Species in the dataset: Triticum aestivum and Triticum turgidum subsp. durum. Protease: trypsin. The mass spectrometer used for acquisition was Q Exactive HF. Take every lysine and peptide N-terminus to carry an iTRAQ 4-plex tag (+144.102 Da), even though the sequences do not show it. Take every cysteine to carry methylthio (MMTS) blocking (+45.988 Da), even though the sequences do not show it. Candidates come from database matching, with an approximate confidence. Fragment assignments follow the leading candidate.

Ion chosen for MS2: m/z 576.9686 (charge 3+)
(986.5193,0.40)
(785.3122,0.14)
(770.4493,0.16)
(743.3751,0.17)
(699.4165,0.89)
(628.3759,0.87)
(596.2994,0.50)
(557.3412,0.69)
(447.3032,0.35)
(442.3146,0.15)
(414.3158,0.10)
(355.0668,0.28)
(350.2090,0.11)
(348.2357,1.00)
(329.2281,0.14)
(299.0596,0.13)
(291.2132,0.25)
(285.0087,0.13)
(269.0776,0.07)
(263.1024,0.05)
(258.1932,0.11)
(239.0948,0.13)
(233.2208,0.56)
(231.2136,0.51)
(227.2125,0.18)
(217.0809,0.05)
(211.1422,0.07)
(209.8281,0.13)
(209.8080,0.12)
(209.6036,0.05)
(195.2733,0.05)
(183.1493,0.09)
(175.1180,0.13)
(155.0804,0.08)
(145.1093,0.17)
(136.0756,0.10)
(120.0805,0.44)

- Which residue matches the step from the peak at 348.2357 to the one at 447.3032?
  For a gap of 99.0675, the match is valine (V), with residue mass 99.0684.

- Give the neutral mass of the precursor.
  It comes to 1727.884 Da, via (m/z − 1.00728) × 3.

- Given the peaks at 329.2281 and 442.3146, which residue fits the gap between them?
  gap=113.0865; residue=leucine or isoleucine (L/I); residue mass=113.0841

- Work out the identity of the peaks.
  immonium F	120.08
intact tag	145.11
int TD	217.08
b1	258.19
int DF	263.10
y1	291.21
b2	329.23
y2	348.24
a3	414.32
b3	442.31
y3	447.30
b4	557.34
y4	596.30
b5	628.38
b6	699.42
y5	743.38
b7	770.45
b9	986.52

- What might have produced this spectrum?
  LAIDAAATDFCVGK
Probability correct: 0.99
Close rivals: nothing close